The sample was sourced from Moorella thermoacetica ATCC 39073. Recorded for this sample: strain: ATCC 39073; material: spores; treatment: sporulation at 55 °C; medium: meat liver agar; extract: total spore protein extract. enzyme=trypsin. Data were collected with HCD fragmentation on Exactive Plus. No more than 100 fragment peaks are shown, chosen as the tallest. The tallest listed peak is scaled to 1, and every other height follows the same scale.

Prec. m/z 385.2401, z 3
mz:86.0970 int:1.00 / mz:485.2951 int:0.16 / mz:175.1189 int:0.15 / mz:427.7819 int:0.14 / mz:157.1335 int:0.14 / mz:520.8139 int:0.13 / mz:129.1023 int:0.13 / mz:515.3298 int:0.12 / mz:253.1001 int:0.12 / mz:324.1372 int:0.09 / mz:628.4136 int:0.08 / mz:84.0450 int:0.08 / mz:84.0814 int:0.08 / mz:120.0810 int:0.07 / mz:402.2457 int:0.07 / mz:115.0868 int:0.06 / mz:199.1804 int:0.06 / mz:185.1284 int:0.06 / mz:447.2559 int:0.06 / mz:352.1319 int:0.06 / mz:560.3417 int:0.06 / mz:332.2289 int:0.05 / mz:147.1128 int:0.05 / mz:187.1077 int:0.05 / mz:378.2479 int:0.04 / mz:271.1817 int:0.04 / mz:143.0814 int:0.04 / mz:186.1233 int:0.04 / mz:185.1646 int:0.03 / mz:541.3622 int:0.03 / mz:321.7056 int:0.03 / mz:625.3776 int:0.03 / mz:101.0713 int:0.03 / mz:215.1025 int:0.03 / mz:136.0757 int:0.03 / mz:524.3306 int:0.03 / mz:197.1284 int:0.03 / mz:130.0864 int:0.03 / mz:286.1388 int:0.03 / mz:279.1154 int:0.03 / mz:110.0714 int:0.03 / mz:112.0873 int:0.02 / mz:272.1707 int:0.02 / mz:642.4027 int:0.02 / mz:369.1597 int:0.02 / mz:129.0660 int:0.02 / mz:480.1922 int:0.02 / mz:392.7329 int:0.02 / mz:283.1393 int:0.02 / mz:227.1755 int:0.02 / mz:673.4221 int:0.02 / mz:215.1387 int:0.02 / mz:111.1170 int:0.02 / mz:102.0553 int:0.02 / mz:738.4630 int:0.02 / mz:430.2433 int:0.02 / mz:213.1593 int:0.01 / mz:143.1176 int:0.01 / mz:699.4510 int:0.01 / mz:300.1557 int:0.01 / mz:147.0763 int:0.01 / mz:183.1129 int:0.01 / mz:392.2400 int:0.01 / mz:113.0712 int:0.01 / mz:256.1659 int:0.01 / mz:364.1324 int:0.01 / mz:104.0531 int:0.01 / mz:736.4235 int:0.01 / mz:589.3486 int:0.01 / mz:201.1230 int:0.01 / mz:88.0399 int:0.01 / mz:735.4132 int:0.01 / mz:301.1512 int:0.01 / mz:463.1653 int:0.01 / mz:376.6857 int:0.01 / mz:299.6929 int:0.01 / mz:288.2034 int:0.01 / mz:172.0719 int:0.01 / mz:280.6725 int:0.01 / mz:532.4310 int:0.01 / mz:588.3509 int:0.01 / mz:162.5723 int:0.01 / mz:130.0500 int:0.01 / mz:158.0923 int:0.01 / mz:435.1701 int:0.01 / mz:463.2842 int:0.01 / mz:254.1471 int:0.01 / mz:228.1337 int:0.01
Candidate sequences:
  LADVITPLRR | very strong
Mods: none
Mass error: +0.5 ppm
Source protein: DNA topoisomerase I (Moth_0675, Q2RKN9)
Species: Moorella thermoacetica
Residues whose order the peaks leave open: P7-R9
Labelled peaks:
- imm(L/I), 86.0970
- y8^2, 485.2951
- y1, 175.1189
- y7^2, 427.7819
- a2, 157.1335
- y9^2, 520.8139
- b2, 185.1284
- internal DV-CO, 187.1077
- y6^2, 378.2479
- y4^2, 271.1817
- internal VI-CO, 185.1646
- y4, 541.3622
- y5^2, 321.7056
- y5-NH3, 625.3776
- internal DV, 215.1025
- y4-NH3, 524.3306
- internal IT-H2O, 197.1284
- internal ADV, 286.1388
- imm(R-NH3), 112.0873
- y5, 642.4027
- internal IT, 215.1387
- y6-NH3, 738.4630
- internal VI, 213.1593
- b3, 300.1557
- imm(D), 88.0399
- y1-NH3, 158.0923
Another precursor seems to contribute: AAIINLR, charge 2, m/z 385.75; its peaks: b2 143.0814, b3 256.1659, y2 288.2034, y3 402.2457, y4 515.3298, y5 628.4136, y6 699.4510